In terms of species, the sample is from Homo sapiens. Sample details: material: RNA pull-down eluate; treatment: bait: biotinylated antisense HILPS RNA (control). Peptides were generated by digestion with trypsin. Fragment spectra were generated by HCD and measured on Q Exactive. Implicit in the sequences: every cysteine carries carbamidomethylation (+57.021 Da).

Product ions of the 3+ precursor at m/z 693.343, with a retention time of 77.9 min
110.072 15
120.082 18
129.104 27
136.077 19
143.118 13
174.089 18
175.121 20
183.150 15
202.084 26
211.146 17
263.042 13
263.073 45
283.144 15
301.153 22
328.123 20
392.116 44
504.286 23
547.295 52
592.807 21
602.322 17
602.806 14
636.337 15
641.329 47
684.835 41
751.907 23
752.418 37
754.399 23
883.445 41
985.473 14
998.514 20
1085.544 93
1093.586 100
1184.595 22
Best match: M(ox)DEPSPLAQPLELNQHSR
Posterior probability: 90%
Modifications: oxidation on M1; Molecular formula: C87H140N26O31S; Calculated monoisotopic mass: 2076.9899 Da; Cleavages seen: 7 of 17; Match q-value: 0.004; Species: Homo sapiens; Precursor neutral mass: 2077.007 Da
Labelled peaks:
110.072 15 imm H
120.082 18 ?
129.104 27 ?
136.077 19 ?
143.118 13 ?
174.089 18 ?
175.121 20 y1+
183.150 15 int. PL-CO
202.084 26 ?
211.146 17 int. PL
263.042 13 ?
263.073 45 b2+
283.144 15 ?
301.153 22 ?
328.123 20 ?
392.116 44 b3+
504.286 23 ?
547.295 52 y9++
592.807 21 ?
602.322 17 y10-H2O++
602.806 14 y10-NH3++
636.337 15 ?
641.329 47 ?
684.835 41 ?
751.907 23 y13++
752.418 37 ?
754.399 23 y6+
883.445 41 y7+
985.473 14 ?
998.514 20 ?
1085.544 93 ?
1093.586 100 y9+
1184.595 22 ?